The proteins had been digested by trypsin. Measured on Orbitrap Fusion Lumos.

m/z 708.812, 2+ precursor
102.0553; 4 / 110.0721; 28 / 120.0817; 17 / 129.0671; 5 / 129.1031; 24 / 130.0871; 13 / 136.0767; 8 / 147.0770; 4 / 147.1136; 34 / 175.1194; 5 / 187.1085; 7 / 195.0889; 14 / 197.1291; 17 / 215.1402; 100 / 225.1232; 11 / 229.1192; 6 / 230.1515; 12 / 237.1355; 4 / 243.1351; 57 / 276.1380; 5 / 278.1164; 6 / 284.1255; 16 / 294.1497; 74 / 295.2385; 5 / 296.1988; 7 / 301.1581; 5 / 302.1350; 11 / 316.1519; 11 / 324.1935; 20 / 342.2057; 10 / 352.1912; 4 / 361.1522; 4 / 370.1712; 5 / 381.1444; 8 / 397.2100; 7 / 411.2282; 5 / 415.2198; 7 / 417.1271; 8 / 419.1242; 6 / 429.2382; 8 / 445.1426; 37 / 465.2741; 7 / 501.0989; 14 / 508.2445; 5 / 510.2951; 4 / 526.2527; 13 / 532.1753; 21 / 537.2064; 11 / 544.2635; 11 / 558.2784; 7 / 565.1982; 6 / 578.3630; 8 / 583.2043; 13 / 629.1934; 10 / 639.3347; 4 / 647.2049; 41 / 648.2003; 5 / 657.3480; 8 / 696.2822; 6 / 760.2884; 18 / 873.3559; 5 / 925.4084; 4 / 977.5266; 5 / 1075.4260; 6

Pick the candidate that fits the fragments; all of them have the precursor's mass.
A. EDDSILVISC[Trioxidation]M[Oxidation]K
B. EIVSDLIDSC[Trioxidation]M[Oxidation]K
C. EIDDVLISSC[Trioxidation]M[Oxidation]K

The answer is EIVSDLIDSC[Trioxidation]M[Oxidation]K, option B. Matched ions (b and y): 4 for A, 12 for B and 5 for C.

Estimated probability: 0.90
Peak assignments:
y1 +K 147.1136
y2 +M[Oxidation] 294.1497
y3 +C[Trioxidation] 445.1426
y4 +S 532.1753
y5 +D 647.2049
y6 +I 760.2884
y9 +SDL 1075.4260
b2 +EI 243.1351
b3 +V 342.2057
b4 +S 429.2382
b5 +D 544.2635
b6 +L 657.3480
y1-18 129.1031
y1-17 130.0871
y2-64 230.1515
y2-18 276.1380
y3-64 381.1444
y5-64 583.2043
y5-18 629.1934
b2-18 225.1232
b3-18 324.1935
b4-18 411.2282
b5-18 526.2527
b6-18 639.3347
a1 102.0553
a2 215.1402
int VS 187.1085
int DL 229.1192
int VSD-18 284.1255
int VSD 302.1350
int SDL 316.1519
int IVSD 415.2198
int DSC[Trioxidation]M[Oxidation] 501.0989